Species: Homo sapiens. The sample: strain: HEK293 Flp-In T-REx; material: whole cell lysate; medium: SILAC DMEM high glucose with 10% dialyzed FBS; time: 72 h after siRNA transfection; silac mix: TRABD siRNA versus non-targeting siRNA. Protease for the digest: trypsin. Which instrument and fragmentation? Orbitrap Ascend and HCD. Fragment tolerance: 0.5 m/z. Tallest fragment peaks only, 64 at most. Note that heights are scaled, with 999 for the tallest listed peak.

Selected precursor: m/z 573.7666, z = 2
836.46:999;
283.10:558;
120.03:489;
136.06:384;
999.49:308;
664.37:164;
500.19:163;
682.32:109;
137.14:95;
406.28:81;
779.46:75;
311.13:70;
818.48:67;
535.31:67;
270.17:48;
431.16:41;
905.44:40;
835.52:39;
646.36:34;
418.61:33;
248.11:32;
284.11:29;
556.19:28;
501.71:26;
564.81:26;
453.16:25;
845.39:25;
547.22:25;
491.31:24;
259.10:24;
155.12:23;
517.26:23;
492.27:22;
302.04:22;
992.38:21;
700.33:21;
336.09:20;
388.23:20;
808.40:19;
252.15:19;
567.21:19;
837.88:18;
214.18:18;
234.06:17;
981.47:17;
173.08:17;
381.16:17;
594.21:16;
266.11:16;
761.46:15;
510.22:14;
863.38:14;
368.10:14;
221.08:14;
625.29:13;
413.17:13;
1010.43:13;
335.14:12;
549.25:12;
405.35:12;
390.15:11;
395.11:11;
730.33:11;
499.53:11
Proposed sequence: FYGDEEK(+8.01)DK(+8.01) (99%)
Elemental formula: C38[13C]12H71N7[15N]4O19; Monoisotopic mass: 1145.5212 Da; Intensity explained: 67%; Bonds covered: 8 of 8; Observed mass: 1145.519 Da
Fragment ions:
836.46:999 y7;
283.10:558 a2;
120.03:489 ?;
136.06:384 imm Y;
999.49:308 y8;
664.37:164 y5;
500.19:163 y8 2+;
682.32:109 ?;
137.14:95 ?;
406.28:81 y3;
779.46:75 y6;
311.13:70 b2;
818.48:67 y7-H2O;
535.31:67 y4;
270.17:48 y2;
431.16:41 ?;
905.44:40 ?;
835.52:39 ?;
646.36:34 y5-H2O;
418.61:33 ?;
248.11:32 ?;
284.11:29 ?;
556.19:28 ?;
501.71:26 ?;
564.81:26 prec-H2O 2+;
453.16:25 ?;
845.39:25 ?;
547.22:25 ?;
491.31:24 ?;
259.10:24 ?;
155.12:23 y1;
517.26:23 y4-H2O;
492.27:22 ?;
302.04:22 ?;
992.38:21 b8;
700.33:21 ?;
336.09:20 ?;
388.23:20 y3-H2O;
808.40:19 ?;
252.15:19 ?;
567.21:19 ?;
837.88:18 ?;
214.18:18 ?;
234.06:17 ?;
981.47:17 ?;
173.08:17 ?;
381.16:17 ?;
594.21:16 ?;
266.11:16 ?;
761.46:15 ?;
510.22:14 ?;
863.38:14 ?;
368.10:14 ?;
221.08:14 ?;
625.29:13 ?;
413.17:13 ?;
1010.43:13 ?;
335.14:12 ?;
549.25:12 ?;
405.35:12 ?;
390.15:11 ?;
395.11:11 ?;
730.33:11 ?;
499.53:11 ?